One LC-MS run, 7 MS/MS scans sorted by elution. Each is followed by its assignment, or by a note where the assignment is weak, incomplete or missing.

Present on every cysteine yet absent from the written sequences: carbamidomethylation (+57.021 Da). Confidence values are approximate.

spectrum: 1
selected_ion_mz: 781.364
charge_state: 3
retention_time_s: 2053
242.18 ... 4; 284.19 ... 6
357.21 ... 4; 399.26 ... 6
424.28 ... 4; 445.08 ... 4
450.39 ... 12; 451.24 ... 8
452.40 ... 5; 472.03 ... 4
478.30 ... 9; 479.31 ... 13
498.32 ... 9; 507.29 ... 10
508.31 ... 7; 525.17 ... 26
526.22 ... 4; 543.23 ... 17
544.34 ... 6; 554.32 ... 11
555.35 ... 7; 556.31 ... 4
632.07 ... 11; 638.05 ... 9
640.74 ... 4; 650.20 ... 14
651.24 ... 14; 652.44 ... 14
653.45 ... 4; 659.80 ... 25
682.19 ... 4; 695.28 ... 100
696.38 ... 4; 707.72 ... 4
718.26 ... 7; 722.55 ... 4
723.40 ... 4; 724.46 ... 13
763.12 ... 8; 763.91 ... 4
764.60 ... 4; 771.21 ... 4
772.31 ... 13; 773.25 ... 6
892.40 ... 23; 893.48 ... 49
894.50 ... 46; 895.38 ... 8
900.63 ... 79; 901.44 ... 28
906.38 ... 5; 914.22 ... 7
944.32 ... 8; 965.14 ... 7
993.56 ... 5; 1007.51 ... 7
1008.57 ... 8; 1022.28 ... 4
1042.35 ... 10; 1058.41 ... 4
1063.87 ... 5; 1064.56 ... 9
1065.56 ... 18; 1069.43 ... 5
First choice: DGSPGEP(+15.99)GANGLP(+15.99)GAAGERGPSGFR
Confidence in the match: outside chance, 35%
Alternative assignments: nothing close
Peak labels: b(4) (357.21), b(11)^2+ (478.30), b(6)-18 (525.17), b(6)-18 isotope (526.22), b(6) (543.23), b(6) isotope (544.34), y(13)^2+ (638.05), y(22)^3+ or b(8)-18 (695.28), y(19)^2+ (900.63), y(20)^2+ (965.14), y(21)^2+ (993.56), y(22)^2+ (1042.35)

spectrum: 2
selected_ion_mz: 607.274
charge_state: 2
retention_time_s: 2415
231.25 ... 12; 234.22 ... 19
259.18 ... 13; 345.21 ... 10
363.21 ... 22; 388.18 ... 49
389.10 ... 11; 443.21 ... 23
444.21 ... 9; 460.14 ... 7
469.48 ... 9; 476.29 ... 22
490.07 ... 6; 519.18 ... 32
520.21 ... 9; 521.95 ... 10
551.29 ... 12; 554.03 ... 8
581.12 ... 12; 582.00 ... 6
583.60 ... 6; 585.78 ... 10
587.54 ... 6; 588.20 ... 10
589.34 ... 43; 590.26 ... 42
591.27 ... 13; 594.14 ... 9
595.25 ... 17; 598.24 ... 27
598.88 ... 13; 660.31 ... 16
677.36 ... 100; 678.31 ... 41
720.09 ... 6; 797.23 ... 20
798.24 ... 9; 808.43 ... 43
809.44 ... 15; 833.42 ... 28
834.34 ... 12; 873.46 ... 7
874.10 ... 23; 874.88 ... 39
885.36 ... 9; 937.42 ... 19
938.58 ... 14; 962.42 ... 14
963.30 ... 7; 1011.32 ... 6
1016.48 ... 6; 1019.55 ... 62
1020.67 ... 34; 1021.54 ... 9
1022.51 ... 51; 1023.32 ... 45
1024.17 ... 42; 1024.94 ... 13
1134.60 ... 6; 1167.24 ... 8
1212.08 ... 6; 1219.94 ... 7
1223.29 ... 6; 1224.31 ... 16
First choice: EFEMSNLQ(+0.98)SK
Confidence in the match: secure, 99%
Alternative assignments: nothing close
Bond coverage: 6 of 9
Peak labels: y(2) (234.22), b(2)-18 (259.18), y(3)-18 (345.21), y(3) (363.21), b(3)-18 (388.18), b(3)-18 isotope (389.10), y(8)-18^2+ (460.14), y(8)^2+ (469.48), y(4) (476.29), b(4)-18 (519.18), b(4)-18 isotope (520.21), p-18^2+ (598.24), y(6)-17 (660.31), y(6) (677.36), y(6) isotope (678.31), y(7) (808.43), y(7) isotope (809.44), b(7)-18 (833.42), y(8) (937.42), y(8) isotope (938.58), b(8)-18 (962.42)

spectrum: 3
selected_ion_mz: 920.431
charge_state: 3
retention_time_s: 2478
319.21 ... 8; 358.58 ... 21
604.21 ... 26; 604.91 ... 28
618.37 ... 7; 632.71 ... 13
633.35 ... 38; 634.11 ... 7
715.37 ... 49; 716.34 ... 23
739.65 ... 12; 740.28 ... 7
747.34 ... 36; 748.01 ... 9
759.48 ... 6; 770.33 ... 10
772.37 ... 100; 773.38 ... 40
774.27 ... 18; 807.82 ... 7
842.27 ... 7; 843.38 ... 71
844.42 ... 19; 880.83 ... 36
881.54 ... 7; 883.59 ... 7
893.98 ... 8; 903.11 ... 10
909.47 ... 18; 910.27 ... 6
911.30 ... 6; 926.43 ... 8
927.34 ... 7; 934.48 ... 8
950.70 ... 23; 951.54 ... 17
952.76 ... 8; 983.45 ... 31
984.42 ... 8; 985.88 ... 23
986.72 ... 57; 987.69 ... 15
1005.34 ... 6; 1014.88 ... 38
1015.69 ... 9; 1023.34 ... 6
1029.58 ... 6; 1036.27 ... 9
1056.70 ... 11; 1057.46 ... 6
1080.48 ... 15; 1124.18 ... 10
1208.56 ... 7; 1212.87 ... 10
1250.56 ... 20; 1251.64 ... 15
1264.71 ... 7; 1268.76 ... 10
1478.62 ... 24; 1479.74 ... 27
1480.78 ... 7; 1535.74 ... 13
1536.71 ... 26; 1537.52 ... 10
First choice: QGPSGSSGERGPP(+15.99)GPMGPPGLAGPP(+15.99)GESGR
Confidence in the match: outside chance, 35%
Alternative assignments: nothing close
Peak labels: y(3) (319.21), y(6) (618.37), y(7) (715.37), y(7) isotope (716.34), y(16)^2+ (747.34), b(9)-17 (770.33), y(8) (772.37), y(8) isotope (773.38), y(9) (843.38), y(9) isotope (844.42), y(19)^2+ (880.83), b(10)-17 (926.43), b(11)-17 (983.45), b(11)-17 isotope (984.42), y(21)^2+ (986.72), b(23)^2+ (1023.34), b(12)-17 or y(23)^2+ (1080.48), b(14)-17 (1250.56), b(14)-17 isotope (1251.64)

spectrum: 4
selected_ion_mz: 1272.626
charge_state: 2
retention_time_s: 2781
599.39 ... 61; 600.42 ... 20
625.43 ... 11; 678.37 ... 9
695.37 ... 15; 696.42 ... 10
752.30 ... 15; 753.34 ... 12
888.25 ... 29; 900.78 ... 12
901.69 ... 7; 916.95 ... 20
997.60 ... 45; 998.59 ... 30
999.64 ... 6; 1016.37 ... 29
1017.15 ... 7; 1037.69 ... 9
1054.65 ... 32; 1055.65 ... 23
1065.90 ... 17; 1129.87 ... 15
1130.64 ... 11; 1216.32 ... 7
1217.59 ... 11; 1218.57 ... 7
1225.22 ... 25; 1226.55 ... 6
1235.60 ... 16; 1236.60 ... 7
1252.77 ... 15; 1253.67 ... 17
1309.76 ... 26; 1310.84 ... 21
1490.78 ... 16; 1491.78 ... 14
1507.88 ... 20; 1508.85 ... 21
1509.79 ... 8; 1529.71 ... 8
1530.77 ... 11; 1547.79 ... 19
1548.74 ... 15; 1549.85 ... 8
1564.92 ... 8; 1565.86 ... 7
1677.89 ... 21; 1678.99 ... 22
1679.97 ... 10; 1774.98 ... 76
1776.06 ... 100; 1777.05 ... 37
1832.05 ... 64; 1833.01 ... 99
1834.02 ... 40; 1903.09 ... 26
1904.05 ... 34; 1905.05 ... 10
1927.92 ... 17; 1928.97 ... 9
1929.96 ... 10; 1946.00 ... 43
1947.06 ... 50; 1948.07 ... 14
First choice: GNDGAVGAAGPP(+15.99)GPTGPTGPPGFPGAVGAK
Confidence in the match: probable, 85%
Alternative assignments: nothing close
Bond coverage: 14 of 29; Protein: Collagen alpha-1(I) chain (Col1a1, P11087)
Peak labels: y(7) (599.39), y(7) isotope (600.42), b(8)-17 (625.43), b(9)-18 (695.37), b(10)-18 (752.30), y(20)^2+ (888.25), y(11) (997.60), y(11) isotope (998.59), y(24)^2+ (1016.37), y(12)-17 or b(13) (1037.69), y(12) (1054.65), y(12) isotope (1055.65), y(25)^2+ (1065.90), y(27)^2+ (1129.87), b(15)-18 (1217.59), b(15) (1235.60), b(15) isotope (1236.60), y(14) (1252.77), y(15) (1309.76), y(15) isotope (1310.84), b(18) (1490.78), b(18) isotope (1491.78), y(17) (1507.88), y(17) isotope (1508.85), b(19)-18 (1529.71), b(19)-17 (1530.77), b(19) (1547.79), b(19) isotope (1548.74), y(18) (1564.92), y(18) isotope (1565.86), y(19) (1677.89), y(19) isotope (1678.99), y(20) (1774.98), y(20) isotope (1776.06), y(21) (1832.05), y(22) (1903.09), y(22) isotope (1904.05), b(23)-18 (1927.92), b(23) (1946.00), b(23) isotope (1947.06)

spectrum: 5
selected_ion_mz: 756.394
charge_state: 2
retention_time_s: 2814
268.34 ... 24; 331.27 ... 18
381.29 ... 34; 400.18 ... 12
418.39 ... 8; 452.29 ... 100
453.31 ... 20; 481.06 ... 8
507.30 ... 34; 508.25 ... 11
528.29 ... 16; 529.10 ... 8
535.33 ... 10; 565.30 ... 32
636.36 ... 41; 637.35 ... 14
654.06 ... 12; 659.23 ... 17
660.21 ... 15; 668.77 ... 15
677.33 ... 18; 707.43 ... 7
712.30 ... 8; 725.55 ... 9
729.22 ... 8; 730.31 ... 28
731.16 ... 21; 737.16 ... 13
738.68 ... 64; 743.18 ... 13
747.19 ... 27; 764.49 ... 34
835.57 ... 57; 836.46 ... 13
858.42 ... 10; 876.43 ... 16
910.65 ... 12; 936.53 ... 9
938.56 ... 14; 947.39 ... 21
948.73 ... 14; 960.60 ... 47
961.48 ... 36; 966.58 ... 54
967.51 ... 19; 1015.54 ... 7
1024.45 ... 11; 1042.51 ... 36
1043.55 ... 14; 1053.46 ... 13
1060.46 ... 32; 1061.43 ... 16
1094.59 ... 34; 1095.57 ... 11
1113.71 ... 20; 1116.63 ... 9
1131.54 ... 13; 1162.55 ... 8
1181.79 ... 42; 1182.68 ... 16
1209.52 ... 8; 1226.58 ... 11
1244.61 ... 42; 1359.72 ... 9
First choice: GTTASQMAQALALDK(+6.02)
Confidence in the match: secure, 99%
Alternative assignments: nothing close
Bond coverage: 11 of 14
Peak labels: y(2) (268.34), b(4) (331.27), y(3) (381.29), b(5)-18 (400.18), y(4) (452.29), y(4) isotope (453.31), b(6)-18 (528.29), y(5) (565.30), y(6) (636.36), y(6) isotope (637.35), b(7)-18 (659.23), b(7) (677.33), b(8)-18 (730.31), y(7) (764.49), y(8) (835.57), y(8) isotope (836.46), b(9)-18 (858.42), b(9) (876.43), b(10) (947.39), y(9) (966.58), y(9) isotope (967.51), b(11)-18 (1042.51), b(11) (1060.46), b(11) isotope (1061.43), y(10) (1094.59), y(10) isotope (1095.57), b(12) (1131.54), y(11) (1181.79), y(11) isotope (1182.68), b(13)-18 (1226.58), b(13) (1244.61), b(14) (1359.72)

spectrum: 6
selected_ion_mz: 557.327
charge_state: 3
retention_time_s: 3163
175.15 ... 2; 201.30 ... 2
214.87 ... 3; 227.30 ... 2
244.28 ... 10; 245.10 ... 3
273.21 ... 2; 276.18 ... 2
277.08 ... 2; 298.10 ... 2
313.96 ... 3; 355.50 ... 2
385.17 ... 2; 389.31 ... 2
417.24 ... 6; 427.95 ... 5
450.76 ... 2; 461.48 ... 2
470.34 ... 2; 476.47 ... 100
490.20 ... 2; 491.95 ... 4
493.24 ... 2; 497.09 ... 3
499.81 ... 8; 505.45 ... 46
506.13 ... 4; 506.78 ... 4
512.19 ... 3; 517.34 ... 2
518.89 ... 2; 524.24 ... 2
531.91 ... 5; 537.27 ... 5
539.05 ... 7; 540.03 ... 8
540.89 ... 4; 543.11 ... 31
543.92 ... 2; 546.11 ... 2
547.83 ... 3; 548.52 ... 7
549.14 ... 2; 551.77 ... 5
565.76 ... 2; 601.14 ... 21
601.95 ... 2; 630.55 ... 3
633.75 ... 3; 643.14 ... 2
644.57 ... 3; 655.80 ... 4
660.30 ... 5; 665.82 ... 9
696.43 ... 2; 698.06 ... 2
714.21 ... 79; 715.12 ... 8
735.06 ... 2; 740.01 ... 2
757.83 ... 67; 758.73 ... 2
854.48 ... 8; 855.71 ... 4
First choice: (+43.01)-ISPEAFKPLVKLER
Confidence in the match: probable, 85%
Alternative assignments: nothing close
Bond coverage: 8 of 13; Protein: Decorin (Dcn, P28654)
Peak labels: y(1) (175.15), b(2) (244.28), y(3) (417.24), y(7)^2+ (427.95), y(12)^3+ (476.47), y(8)^2+ (491.95), y(10)^2+ (601.14), y(11)^2+ (665.82), y(12)^2+ (714.21), y(13)^2+ (757.83), y(7) (854.48)

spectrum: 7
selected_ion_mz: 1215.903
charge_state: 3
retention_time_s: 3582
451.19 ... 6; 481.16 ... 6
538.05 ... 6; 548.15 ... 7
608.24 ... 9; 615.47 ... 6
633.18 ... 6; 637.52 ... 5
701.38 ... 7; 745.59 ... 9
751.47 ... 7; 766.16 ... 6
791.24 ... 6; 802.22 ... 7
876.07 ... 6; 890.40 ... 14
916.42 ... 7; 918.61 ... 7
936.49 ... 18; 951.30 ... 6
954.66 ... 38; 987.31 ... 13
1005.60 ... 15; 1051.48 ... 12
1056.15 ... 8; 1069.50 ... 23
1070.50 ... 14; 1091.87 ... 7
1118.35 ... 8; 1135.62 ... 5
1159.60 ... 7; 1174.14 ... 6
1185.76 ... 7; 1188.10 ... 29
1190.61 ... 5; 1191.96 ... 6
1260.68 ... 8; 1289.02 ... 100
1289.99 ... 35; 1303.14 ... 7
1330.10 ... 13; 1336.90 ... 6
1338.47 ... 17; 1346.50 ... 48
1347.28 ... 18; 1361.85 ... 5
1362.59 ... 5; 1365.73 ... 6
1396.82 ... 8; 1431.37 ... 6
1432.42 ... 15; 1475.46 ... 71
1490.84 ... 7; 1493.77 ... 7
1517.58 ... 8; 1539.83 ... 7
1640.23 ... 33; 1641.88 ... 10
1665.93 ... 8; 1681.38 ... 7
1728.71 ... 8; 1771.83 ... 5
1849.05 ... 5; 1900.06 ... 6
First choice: M(+15.99)GYTDISAVDPDEPIHGPPFQFN(+0.98)LANTSPEVNR
Confidence in the match: uncertain, 50%
Alternative assignments: M(+15.99)GYTDISAVDPDEPIHGPPFQ(+0.98)FNLANTSPEVNR (outside chance, 35%)
Protein: Desmocollin-3 (Dsc3, P55850)
Peak labels under the best match: b(4)-18 (451.19), y(11)^2+ (608.24), y(6) (701.38), b(9) (954.66), y(9) (987.31), b(10)-18 (1051.48), b(10) (1069.50), b(10) isotope (1070.50), y(20)^2+ (1118.35), y(21)-18^2+ (1174.14), y(23)^2+ (1289.02), b(24)^2+ (1330.10), y(24)^2+ (1346.50), y(12) (1362.59), b(25)^2+ (1365.73), y(27)^2+ (1475.46), y(13) (1490.84), y(30)^2+ (1640.23)

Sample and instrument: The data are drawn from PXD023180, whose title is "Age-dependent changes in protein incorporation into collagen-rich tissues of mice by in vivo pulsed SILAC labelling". The sample was taken from Mus musculus. Recorded for this sample: treatment: pulsed SILAC heavy lysine diet. The peptides result from digestion with trypsin. Fragmentation used: CID. Low-resolution MS/MS; allow 0.5 m/z on fragment masses.